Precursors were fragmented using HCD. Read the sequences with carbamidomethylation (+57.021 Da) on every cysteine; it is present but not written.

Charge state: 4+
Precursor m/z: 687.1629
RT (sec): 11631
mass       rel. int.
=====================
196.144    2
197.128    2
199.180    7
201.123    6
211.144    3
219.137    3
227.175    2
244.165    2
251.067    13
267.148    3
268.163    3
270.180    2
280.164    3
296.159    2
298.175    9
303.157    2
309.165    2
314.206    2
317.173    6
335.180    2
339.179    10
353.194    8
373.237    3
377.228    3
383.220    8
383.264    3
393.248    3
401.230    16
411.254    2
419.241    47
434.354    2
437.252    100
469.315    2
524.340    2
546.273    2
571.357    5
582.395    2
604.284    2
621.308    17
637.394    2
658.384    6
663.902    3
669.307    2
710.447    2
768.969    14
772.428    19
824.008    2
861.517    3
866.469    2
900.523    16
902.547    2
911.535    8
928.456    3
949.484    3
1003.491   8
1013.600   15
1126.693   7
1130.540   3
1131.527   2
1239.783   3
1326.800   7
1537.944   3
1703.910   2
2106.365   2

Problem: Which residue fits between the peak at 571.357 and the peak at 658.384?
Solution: The separation is 87.027, consistent with serine (S) at residue mass 87.032.

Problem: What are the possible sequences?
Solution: AKVAVLGASGGIGQPLSLLLKNSPLVSR, 99%

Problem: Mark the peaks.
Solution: 270.180 is int. VAV, 280.164 is int. PLS-H2O, 298.175 is int. PLS, 314.206 is int. LSL, 383.264 is int. VAVL, 419.241 is b10-NH3++, 469.315 is b5, 524.340 is int. PLSLL, 571.357 is y5, 582.395 is b6, 658.384 is y6, 663.902 is y12++, 710.447 is b8, 768.969 is y14++, 772.428 is y7, 824.008 is y15-H2O++, 861.517 is y16++, 900.523 is y8, 911.535 is b11, 1013.600 is y9, 1126.693 is y10, 1239.783 is y11, 1326.800 is y12

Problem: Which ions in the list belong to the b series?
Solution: b5, b6, b8 and b11.

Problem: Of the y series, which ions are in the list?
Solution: y5, y6, y7, y8, y9, y10, y11, y12, y14 and y16.

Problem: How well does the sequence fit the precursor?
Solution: Since the calculated m/z is 687.1642, the error works out to -1.9 ppm.